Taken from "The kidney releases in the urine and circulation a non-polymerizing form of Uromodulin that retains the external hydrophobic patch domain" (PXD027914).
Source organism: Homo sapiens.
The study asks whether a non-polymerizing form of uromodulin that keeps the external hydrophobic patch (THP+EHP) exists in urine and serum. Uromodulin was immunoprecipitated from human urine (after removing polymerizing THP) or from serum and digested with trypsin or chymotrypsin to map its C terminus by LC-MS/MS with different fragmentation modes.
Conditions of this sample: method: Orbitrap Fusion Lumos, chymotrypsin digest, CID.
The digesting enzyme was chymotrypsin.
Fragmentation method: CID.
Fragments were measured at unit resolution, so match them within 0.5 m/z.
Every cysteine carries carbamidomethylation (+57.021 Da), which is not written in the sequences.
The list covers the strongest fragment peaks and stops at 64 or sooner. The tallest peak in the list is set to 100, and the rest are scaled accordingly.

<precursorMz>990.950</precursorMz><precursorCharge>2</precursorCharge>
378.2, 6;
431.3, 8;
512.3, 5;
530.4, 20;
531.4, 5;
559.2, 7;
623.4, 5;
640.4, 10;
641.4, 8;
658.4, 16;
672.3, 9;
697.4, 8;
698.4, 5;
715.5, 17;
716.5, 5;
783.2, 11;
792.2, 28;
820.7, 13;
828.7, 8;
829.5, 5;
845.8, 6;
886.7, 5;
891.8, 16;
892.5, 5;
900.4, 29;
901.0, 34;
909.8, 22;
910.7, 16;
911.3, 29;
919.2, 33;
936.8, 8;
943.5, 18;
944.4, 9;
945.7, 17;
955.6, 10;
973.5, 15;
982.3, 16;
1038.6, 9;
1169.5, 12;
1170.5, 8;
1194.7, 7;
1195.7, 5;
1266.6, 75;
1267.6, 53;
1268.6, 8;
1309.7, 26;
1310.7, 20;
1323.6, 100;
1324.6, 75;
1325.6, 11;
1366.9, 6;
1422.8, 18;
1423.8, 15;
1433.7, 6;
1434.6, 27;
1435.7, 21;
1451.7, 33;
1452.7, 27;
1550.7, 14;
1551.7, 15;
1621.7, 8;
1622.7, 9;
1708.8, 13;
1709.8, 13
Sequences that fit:
1) SGKSAVQGPPERDLCGCY (almost certain, 99%)
Mods: only the fixed ones; Calculated monoisotopic mass: 1979.8829 Da; Matched intensity: 77%; Neutral mass: 1979.885 Da; Cleavage: one end was not made by the enzyme; Stretches of unproven order: S1-G2, P10-E11
Fragment matches: b(5) (431.3), b(6)-H2O (512.3), b(6) (530.4), b(6) iso1 (531.4), y(4) (559.2), b(7)-H2O (640.4), b(7) (658.4), y(5) (672.3), b(8)-H2O (697.4), b(8) (715.5), b(8) iso1 (716.5), b(15)++ (792.2), b(16)++ (820.7), b(17)++ (900.4), y(16)++ (919.2), y(7) (943.5), y(7) iso1 (944.4), p-H2O++ (982.3), b(11) (1038.6), y(9) (1169.5), y(9) iso1 (1170.5), b(12) (1194.7), b(12) iso1 (1195.7), y(10) (1266.6), y(10) iso1 (1267.6), b(13) (1309.7), b(13) iso1 (1310.7), y(11) (1323.6), y(11) iso1 (1324.6), b(14) (1422.8), b(14) iso1 (1423.8), y(12)-H2O (1433.7), y(12)-NH3 (1434.6), y(12)-NH3 iso1 (1435.7), y(12) (1451.7), y(12) iso1 (1452.7), y(13) (1550.7), y(13) iso1 (1551.7), y(14) (1621.7), y(14) iso1 (1622.7), y(15) (1708.8), y(15) iso1 (1709.8)